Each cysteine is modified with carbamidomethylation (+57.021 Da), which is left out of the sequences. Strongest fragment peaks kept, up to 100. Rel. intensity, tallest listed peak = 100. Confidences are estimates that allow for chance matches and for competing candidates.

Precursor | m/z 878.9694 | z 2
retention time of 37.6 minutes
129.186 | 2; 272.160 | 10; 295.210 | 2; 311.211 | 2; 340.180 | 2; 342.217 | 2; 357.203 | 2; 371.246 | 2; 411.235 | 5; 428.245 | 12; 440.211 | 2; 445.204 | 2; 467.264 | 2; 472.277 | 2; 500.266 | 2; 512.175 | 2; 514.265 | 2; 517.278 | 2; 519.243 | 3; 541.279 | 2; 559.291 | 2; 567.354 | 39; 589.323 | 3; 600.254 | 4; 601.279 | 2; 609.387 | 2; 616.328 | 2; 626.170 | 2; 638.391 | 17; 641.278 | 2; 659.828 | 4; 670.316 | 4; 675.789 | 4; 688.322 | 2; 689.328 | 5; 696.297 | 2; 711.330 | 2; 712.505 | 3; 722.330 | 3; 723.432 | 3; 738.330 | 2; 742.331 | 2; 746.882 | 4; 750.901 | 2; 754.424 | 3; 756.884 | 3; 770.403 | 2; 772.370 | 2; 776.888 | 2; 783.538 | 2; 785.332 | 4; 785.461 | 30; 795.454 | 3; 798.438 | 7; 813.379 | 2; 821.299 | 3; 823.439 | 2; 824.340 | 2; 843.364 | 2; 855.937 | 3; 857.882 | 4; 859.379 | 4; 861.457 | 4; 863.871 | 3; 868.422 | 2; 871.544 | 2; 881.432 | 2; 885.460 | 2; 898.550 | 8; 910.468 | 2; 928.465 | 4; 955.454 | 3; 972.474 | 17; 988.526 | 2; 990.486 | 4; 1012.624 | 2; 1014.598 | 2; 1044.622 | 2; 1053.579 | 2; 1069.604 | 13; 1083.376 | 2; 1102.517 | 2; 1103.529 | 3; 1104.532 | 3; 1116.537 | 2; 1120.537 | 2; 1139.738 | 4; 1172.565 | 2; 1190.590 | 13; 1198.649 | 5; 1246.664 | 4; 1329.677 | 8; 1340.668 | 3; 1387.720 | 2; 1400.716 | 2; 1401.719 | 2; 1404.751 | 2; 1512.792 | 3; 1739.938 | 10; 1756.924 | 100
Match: SLGVAMEGNIFAPVVPR 0.99
Calculated monoisotopic mass: 1755.9342 Da
Precursor mass error: -5.6 ppm
Share of listed intensity explained: 59%
Cleavages seen: 9 of 16
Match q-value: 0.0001
Organism: Periconia digitata
Specificity: one end was not made by the enzyme
Peak labels: {"b4": 357.203, "y3": 371.246, "b5": 428.245, "b6-H2O": 541.279, "b6": 559.291, "y5": 567.354, "y6": 638.391, "b7-H2O": 670.316, "b7": 688.322, "y15-NH3++": 770.403, "y7": 785.461, "b9": 859.379, "y8": 898.550, "b10-NH3": 955.454, "b10": 972.474, "y10": 1069.604, "b11-NH3": 1102.517, "b11-NH3 M+1": 1103.529, "b11-NH3 M+2": 1104.532, "b12-H2O": 1172.565, "b12": 1190.590, "y11": 1198.649, "y12": 1329.677, "y13": 1400.716, "y13 M+1": 1401.719, "p": 1756.924}

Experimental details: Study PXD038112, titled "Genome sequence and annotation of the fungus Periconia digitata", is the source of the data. Material from Periconia digitata was analysed. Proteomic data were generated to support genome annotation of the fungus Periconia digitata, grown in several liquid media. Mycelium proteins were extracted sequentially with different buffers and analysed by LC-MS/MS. Sample conditions: strain: Y3 (CNCM I-4278); material: mycelium. The digest was prepared with trypsin. Tandem mass spectra were obtained on timsTOF Pro.